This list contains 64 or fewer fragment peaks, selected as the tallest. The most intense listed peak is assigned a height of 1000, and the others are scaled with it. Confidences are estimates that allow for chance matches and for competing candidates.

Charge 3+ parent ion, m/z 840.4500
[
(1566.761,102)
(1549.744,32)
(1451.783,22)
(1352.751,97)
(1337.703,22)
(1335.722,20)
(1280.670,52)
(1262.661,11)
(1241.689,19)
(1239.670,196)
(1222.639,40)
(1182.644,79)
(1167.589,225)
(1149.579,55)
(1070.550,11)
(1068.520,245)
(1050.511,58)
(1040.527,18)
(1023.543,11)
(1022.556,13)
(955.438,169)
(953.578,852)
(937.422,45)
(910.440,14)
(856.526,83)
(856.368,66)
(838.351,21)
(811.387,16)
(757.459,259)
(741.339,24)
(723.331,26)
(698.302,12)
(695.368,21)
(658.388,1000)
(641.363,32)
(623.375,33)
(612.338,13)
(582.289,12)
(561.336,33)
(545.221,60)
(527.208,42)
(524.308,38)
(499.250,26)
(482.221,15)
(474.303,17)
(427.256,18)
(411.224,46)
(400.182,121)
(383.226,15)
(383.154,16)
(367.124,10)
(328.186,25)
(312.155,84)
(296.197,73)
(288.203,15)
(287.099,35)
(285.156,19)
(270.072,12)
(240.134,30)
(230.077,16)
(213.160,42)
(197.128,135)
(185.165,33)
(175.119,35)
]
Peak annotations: {"y1": 175.12, "y2": 288.20, "y4": 474.30, "y5": 561.34, "y6": 658.39, "y7": 757.46, "y8": 856.53, "y9": 953.58, "y11": 1182.64, "y12": 1239.67, "y13": 1352.75, "b5": 545.22, "b7": 741.34, "b8": 856.37, "b9": 955.44, "b10": 1068.52, "b11": 1167.59, "b12": 1280.67, "b13": 1337.70, "b15": 1566.76, "y6-17": 641.36, "y12-17": 1222.64, "y13-17": 1335.72, "b2-18": 240.13, "b5-18": 527.21, "b7-18": 723.33, "b8-18": 838.35, "b9-18": 937.42, "b10-18": 1050.51, "b11-18": 1149.58, "b12-18": 1262.66, "b15-17": 1549.74, "a10": 1040.53, "int(VL-28)": 185.17, "int(PV)": 197.13, "int(VL)": 213.16, "int(ND)": 230.08, "int(LGN)": 285.16, "int(GND)": 287.10, "int(PVV)": 296.20, "int(DPV)": 312.16, "int(DVL)": 328.19, "int(VVPS)": 383.23, "int(LGND)": 400.18, "int(PVDV)": 411.22, "int(VDVL)": 427.26, "int(PVDVL)": 524.31, "int(PVDVLV)": 623.38}
Peptide: EKDGDPVDVLVLGNDPVVPSSVIR, probability 99%
Modifications: none
Matched intensity: 95%
Bonds covered: 16 of 23
From protein: Inorganic pyrophosphatase (ppa, A0A060HJW0)
Position in protein: 64-87
Taxon: Nitrososphaera viennensis

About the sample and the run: The sample material stems from Nitrososphaera viennensis EN76. Recorded for this sample: strain: EN76; material: cells; treatment: copper limitation (TETA chelator); time: 13 days; extract: TRIzol protein extract. The enzyme used for digestion was trypsin. Instrument used: Q Exactive Plus. Fragment peaks have been charge-reduced to 1+ wherever their charge could be determined.